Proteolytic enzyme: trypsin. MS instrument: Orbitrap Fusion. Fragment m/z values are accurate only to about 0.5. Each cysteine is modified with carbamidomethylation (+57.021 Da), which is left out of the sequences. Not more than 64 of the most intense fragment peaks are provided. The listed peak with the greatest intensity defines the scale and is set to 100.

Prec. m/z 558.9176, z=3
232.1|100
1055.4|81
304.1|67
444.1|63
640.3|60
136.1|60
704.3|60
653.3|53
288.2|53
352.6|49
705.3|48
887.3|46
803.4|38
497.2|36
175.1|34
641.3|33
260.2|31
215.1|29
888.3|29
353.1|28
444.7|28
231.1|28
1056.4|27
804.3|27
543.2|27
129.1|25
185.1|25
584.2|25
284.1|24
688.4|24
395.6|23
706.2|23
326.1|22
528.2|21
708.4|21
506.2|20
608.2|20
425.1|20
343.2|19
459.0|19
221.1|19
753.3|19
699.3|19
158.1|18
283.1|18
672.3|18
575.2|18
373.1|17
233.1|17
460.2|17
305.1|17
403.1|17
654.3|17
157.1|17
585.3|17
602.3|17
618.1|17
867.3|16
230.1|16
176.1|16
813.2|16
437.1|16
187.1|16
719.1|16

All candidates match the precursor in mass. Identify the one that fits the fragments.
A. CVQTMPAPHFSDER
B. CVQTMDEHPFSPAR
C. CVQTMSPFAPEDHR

Answer: A
A count of matched b and y ions gives 12 for A, 6 for B and 7 for C.

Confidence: 0.99
Explained peaks: 232.1 is a2; 1055.4 is y9; 304.1 is y2; 444.1 is y7++; 653.3 is y5; 352.6 is y9+++; 887.3 is y7; 175.1 is y1; 260.2 is b2; 888.3 is y7 isotope; 1056.4 is y9 isotope; 395.6 is y6++; 528.2 is y9++; 708.4 is y12++; 506.2 is y4; 699.3 is b6-H2O or y12-H2O++; 158.1 is y1-NH3; 654.3 is y5 isotope; 602.3 is b5-H2O; 867.3 is b8-H2O